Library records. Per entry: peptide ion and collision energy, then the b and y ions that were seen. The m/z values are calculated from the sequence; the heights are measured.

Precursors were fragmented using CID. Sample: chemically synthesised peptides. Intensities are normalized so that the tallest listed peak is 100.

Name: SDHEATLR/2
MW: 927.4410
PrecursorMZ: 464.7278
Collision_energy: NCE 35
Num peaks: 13
175.119 5 y1
288.203 2 y2
340.125 8 b3
363.698 100 y6^2+
389.251 6 y3
421.212 7 y7^2+
460.288 7 y4
469.168 2 b4
540.205 3 b5
589.330 31 y5
641.253 1 b6
726.389 5 y6
754.337 2 b7

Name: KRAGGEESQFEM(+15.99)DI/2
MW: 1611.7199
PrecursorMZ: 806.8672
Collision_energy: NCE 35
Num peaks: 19
285.203 2 b2
394.164 8 y3
523.207 4 y4
545.767 2 b10^2+
599.326 10 b6
610.289 19 b11^2+
670.275 6 y5
683.806 19 b12^2+
728.369 17 b7
741.320 100 b13^2+
742.820 10 y13^2+
798.334 12 y6
815.401 4 b8
885.366 4 y7
943.459 21 b9
1090.528 19 b10
1219.570 21 b11
1328.531 2 y12
1484.632 4 y13

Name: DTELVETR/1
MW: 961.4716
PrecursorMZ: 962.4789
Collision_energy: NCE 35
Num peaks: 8
276.167 5 y2
346.124 3 b3
459.209 6 b4
504.278 2 y4
558.277 4 b5
617.362 29 y5
746.404 3 y6
847.452 100 y7

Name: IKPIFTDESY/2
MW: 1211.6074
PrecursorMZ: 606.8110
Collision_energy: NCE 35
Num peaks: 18
182.081 8 y1
242.186 25 b2
269.113 13 y2
339.239 3 b3
398.156 2 y3
452.323 11 b4
513.183 5 y4
516.274 12 b9^2+
550.269 2 y9^2+
599.392 9 b5
614.230 2 y5
700.439 10 b6
761.299 31 y6
815.466 7 b7
944.509 16 b8
971.436 100 y8
1031.541 26 b9
1099.531 2 y9

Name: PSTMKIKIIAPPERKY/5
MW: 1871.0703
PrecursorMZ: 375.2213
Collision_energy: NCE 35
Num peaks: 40
182.081 3 y1
185.092 4 b2
199.111 6 y4^3+
233.642 22 y3^2+
262.823 1 b7^3+
263.813 9 y6^3+
286.140 4 b3
287.492 2 y7^3+
298.164 1 y4^2+
300.518 6 b8^3+
325.187 5 y8^3+
338.212 18 b9^3+
346.690 37 y5^2+
361.891 8 b10^3+
362.882 12 y9^3+
393.731 11 b7^2+
394.242 21 b11^3+
395.216 100 y6^2+
405.580 3 y10^3+
417.180 4 b4
426.593 4 b12^3+
430.735 77 y7^2+
443.275 14 y11^3+
450.273 11 b8^2+
466.277 4 y3
469.607 4 b13^3+
485.973 19 y12^3+
487.277 13 y8^2+
506.815 3 b9^2+
529.653 7 y13^3+
542.333 15 b10^2+
543.819 10 y9^2+
545.275 3 b5
563.336 2 y14^3+
590.860 3 b11^2+
595.320 2 y4
607.866 2 y10^2+
658.359 3 b6
692.373 17 y5
789.425 3 y6

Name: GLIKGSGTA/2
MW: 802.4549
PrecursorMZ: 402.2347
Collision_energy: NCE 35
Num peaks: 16
171.113 30 b2
191.103 2 y2
248.124 4 y3
284.197 23 b3
317.182 24 y7^2+
335.156 6 y4
357.711 16 b8^2+
373.724 5 y8^2+
392.178 20 y5
412.292 9 b4
469.313 1 b5
520.273 52 y6
556.345 8 b6
613.367 5 b7
633.357 100 y7
714.414 32 b8

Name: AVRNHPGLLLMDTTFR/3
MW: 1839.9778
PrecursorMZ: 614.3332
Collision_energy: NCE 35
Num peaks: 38
262.645 12 y4^2+
289.662 2 b5^2+
322.187 2 y2
327.214 1 b3
338.188 1 b6^2+
366.699 20 b7^2+
385.679 2 y6^2+
423.235 59 y3
441.257 3 b4
442.221 2 y7^2+
479.783 83 b9^2+
498.763 1 y8^2+
524.283 25 y4
536.325 100 b10^2+
555.305 2 y9^2+
578.316 89 b5
583.816 3 y10^2+
601.845 42 b11^2+
632.342 86 y11^2+
639.310 39 y5
659.358 32 b12^2+
675.369 34 b6
700.871 3 y12^2+
709.882 3 b13^2+
732.390 2 b7
757.893 3 y13^2+
760.406 5 b14^2+
770.350 82 y6
833.940 4 b15^2+
835.943 3 y14^2+
845.474 4 b8
883.434 62 y7
885.478 4 y15^2+
958.558 2 b9
996.518 23 y8
1109.602 6 y9
1166.624 2 y10
1263.677 2 y11

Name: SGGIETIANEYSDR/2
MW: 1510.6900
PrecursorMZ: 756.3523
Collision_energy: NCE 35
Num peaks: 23
290.146 2 y2
315.166 4 b4
377.178 10 y3
444.209 6 b5
540.241 18 y4
545.257 5 b6
599.273 1 y10^2+
655.815 2 y11^2+
658.341 16 b7
669.284 9 y5
684.326 2 y12^2+
712.836 2 y13^2+
729.378 13 b8
783.327 42 y6
843.421 3 b9
854.364 100 y7
967.448 26 y8
972.463 9 b10
1068.496 32 y9
1135.527 7 b11
1197.538 28 y10
1222.559 2 b12
1337.586 2 b13

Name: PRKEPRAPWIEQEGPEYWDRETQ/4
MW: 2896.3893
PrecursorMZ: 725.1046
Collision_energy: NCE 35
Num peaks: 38
248.124 3 y2
417.691 3 y6^2+
418.248 2 b7^2+
496.941 3 b12^3+
499.222 8 y7^2+
511.299 2 b4
533.268 5 y4
539.955 6 b13^3+
559.815 18 b9^2+
591.313 3 b15^3+
612.270 12 y9^2+
616.357 4 b10^2+
634.327 53 b16^3+
640.781 10 y10^2+
648.295 19 y5
680.878 8 b11^2+
688.681 100 b17^3+
705.302 2 y11^2+
744.907 5 b12^2+
750.708 35 b18^3+
769.331 2 y12^2+
789.050 25 b19^3+
796.373 2 y19^3+
809.428 23 b13^2+
833.853 1 y13^2+
834.374 24 y6
835.490 11 b7
837.939 39 b14^2+
839.387 13 y20^3+
841.084 15 b20^3+
886.466 2 b15^2+
917.781 71 b22^3+
950.987 26 b16^2+
997.437 9 y7
1032.519 17 b17^2+
1126.480 1 y8
1223.533 2 y9
1280.554 1 y10

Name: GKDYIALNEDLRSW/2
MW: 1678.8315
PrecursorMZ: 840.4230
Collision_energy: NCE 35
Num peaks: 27
292.129 2 y2
301.151 5 b3
448.230 11 y3
464.214 6 b4
560.269 3 b10^2+
561.314 56 y4
577.298 17 b5
648.335 13 b6
676.341 14 y5
690.351 2 y11^2+
694.862 41 b12^2+
738.378 15 b13^2+
747.865 5 y12^2+
761.419 23 b7
805.384 15 y6
811.912 7 y13^2+
875.462 5 b8
919.427 53 y7
1004.505 6 b9
1032.511 47 y8
1103.548 100 y9
1119.532 35 b10
1216.632 24 y10
1232.616 10 b11
1379.695 14 y11
1388.717 3 b12
1494.722 13 y12

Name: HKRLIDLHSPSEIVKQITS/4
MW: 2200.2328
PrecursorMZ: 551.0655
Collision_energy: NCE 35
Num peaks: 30
207.098 2 y2
338.205 1 y6^2+
382.232 2 b6^2+
394.747 2 y7^2+
428.911 4 b11^3+
448.240 1 y4
471.925 15 b12^3+
502.785 1 y9^2+
507.304 5 b8^2+
509.619 34 b13^3+
518.611 25 y14^3+
535.346 1 b4
542.642 14 b14^3+
576.335 6 y5
585.341 2 b15^3+
599.346 1 b10^2+
628.027 4 b16^3+
642.862 1 b11^2+
646.034 2 y17^3+
663.357 1 y12^2+
665.721 45 b17^3+
675.404 8 y6
688.732 2 y18^3+
699.404 100 b18^3+
707.383 14 b12^2+
719.899 1 y13^2+
763.457 9 b6
788.488 2 y7
813.460 12 b14^2+
877.507 3 b15^2+

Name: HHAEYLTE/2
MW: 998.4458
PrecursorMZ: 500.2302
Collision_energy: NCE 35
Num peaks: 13
148.060 10 y1
249.108 58 y2
275.125 4 b2
346.162 1 b3
362.192 9 y3
376.180 8 b6^2+
426.704 100 b7^2+
475.205 11 b4
525.255 7 y4
638.268 13 b5
725.335 2 y6
751.352 84 b6
852.400 35 b7

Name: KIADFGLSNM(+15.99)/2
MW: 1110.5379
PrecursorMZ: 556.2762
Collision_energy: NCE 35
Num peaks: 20
166.053 13 y1
242.186 4 b2
280.096 18 y2
313.223 16 b3
367.128 59 y3
373.216 3 b7^2+
416.732 2 b8^2+
428.250 34 b4
473.753 8 b9^2+
480.212 9 y4
537.234 45 y5
575.319 39 b5
632.340 11 b6
684.302 31 y6
745.424 100 b7
799.329 30 y7
832.456 28 b8
870.366 15 y8
946.499 31 b9
983.450 2 y9